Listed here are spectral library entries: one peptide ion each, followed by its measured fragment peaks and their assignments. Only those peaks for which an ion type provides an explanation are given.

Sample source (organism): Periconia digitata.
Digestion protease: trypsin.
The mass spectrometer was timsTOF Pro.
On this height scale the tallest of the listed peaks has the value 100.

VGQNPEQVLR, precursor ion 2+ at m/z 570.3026
285.150 : 2 (b3)
300.128 : 2 (int. GQN)
371.212 : 6 (y6++)
387.264 : 4 (y3)
399.195 : 6 (b4)
561.798 : 12 (p-NH3++)
608.267 : 2 (b6-NH3)
644.367 : 3 (y5)
741.420 : 100 (y6)
855.467 : 49 (y7)
966.515 : 3 (y8-NH3)
983.509 : 18 (y8)
1040.555 : 5 (y9)
Posterior probability: 0.99

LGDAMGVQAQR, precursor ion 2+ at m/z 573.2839
286.133 : 5 (b3)
357.180 : 11 (b4)
502.266 : 70 (y4)
601.336 : 7 (y5)
658.356 : 100 (y6)
772.370 : 10 (b8)
789.394 : 92 (y7)
860.437 : 30 (y8)
975.465 : 30 (y9)
1032.480 : 58 (y10)
Posterior probability: 0.99